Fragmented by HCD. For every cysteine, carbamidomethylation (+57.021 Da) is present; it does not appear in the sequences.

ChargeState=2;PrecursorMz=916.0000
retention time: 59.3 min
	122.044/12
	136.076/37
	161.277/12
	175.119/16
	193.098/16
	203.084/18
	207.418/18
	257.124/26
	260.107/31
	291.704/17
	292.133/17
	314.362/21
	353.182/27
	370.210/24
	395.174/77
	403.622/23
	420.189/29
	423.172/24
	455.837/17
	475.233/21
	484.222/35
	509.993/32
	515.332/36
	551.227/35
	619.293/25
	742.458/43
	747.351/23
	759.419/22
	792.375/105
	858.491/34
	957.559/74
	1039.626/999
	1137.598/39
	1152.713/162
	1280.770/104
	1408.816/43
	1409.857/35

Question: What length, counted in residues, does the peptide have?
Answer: It contains 16 residues.

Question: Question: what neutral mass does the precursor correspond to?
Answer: 1829.985 Da, calculated as (m/z − 1.00728) × 2.

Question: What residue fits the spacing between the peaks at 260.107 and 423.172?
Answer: The difference is 163.065, which corresponds to tyrosine (Y), residue mass 163.063.

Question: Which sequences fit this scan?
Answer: MAGYQQLPSLNINLLR
Certainty: 99%

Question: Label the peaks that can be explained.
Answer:
y9: 1039.626
y10: 1152.713
b7: 792.375
y11: 1280.770
a4: 395.174
y12: 1408.816
y6: 742.458
immonium Y: 136.076
y4: 515.332
b5: 551.227
b3: 260.107
int. YQQ: 420.189
int. QQ: 257.124
int. QQL: 370.210
b4: 423.172
b2: 203.084
y1: 175.119

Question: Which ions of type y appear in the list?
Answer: y1, y4, y6, y9, y10, y11 and y12.

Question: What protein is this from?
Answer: Trafficking protein particle complex subunit 11 (TRAPPC11, Q7Z392), residues 1084 to 1099.